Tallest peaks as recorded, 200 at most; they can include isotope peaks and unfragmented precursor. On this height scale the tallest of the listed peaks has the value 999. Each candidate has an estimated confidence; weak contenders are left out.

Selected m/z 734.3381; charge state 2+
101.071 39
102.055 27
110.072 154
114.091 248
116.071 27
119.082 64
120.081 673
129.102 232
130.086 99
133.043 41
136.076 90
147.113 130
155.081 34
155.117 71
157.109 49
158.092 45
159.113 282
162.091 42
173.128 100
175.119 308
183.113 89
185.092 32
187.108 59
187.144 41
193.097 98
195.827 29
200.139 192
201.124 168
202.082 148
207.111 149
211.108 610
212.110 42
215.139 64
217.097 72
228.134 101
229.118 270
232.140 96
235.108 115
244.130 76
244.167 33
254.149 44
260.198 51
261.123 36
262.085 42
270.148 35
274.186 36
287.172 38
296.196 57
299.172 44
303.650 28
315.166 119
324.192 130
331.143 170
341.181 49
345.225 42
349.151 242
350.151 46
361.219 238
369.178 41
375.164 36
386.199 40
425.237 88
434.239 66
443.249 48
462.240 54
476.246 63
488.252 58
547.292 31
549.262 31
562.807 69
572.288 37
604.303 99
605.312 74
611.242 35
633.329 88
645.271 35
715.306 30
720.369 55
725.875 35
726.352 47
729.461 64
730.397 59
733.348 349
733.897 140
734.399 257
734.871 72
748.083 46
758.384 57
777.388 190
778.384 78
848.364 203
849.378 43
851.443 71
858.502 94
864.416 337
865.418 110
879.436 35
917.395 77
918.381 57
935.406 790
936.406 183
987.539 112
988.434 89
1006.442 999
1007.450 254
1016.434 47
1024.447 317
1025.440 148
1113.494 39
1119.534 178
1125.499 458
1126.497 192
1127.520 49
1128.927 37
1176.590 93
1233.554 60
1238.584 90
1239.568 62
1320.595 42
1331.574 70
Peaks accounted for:
101.071  imm. Q
102.055  imm. E
120.081  imm. F
157.109  y1-H2O
158.092  y1-NH3
175.119  y1
207.111  a2
217.097  b2-H2O
235.108  b2
274.186  y2
299.172  int NLA
315.166  int SNL
331.143  b3-H2O
349.151  b3
350.151  b3 iso1
361.219  y3
434.239  a4
462.240  b4
476.246  y4
604.303  y5
848.364  y7
917.395  y8-H2O
918.381  y8-NH3
935.406  y8
936.406  y8 iso1
988.434  y9-H2O
1006.442  y9
1007.450  y9 iso1
1119.534  y10
1233.554  y11
1320.595  y12
Sequence: FSNLASDEQDSVR
Reliability: 0.99
Formula: C60H94N18O25
Theoretical neutral mass: 1466.6638 Da
Error: -1.4 ppm
Bonds covered: 11 of 12
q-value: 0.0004
Termini: one end was not made by the enzyme

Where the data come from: The digestion used trypsin. Tandem mass spectra were obtained on Q Exactive HF by means of HCD fragmentation.